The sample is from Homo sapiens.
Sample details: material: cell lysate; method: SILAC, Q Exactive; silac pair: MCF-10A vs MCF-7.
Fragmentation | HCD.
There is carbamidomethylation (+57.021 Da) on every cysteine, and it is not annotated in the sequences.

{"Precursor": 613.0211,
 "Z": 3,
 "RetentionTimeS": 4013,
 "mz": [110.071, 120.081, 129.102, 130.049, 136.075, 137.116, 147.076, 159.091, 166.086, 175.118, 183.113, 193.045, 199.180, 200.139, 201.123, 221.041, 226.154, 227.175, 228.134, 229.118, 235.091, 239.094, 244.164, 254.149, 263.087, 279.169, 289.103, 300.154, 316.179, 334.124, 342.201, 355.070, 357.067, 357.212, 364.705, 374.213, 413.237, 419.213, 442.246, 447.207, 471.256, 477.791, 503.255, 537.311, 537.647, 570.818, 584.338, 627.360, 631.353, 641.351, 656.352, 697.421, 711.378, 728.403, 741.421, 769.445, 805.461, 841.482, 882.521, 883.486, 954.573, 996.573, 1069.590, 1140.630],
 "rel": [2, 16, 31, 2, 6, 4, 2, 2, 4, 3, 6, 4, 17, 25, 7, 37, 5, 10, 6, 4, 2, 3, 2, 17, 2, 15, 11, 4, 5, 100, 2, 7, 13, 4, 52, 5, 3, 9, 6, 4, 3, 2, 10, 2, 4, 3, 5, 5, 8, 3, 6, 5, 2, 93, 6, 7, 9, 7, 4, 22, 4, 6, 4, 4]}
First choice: NLKDILADLIPKEQAR [99%]
Modified residues: none; Calculated monoisotopic mass: 1836.0469 Da; Mass error: -3.0 ppm; Intensity explained: 52%; Protein's organism: Homo sapiens; Measured neutral mass: 1836.041 Da
Fragment ions: y1 at 175.12; int. IL-CO at 199.18; a2 at 200.14; int. DI-CO at 201.12; int. PK at 226.15; int. IL at 227.18; b2 at 228.13; int. DI at 229.12; int. LAD at 300.15; y5^2 at 316.18; int. DIL at 342.20; int. LKD at 357.21; y6^2 at 364.71; y3 at 374.21; int. DILA at 413.24; b8^2 at 442.25; b4 at 471.26; y8^2 at 477.79; y4 at 503.26; y14^3 at 537.31; y10^2 at 570.82; b5 at 584.34; y11^2 at 627.36; y5 at 631.35; b6 at 697.42; y6-NH3 at 711.38; y6 at 728.40; y13^2 at 741.42; y14^2 at 805.46; y7 at 841.48; b8 at 883.49; y8 at 954.57; b9 at 996.57; y9 at 1069.59; y10 at 1140.63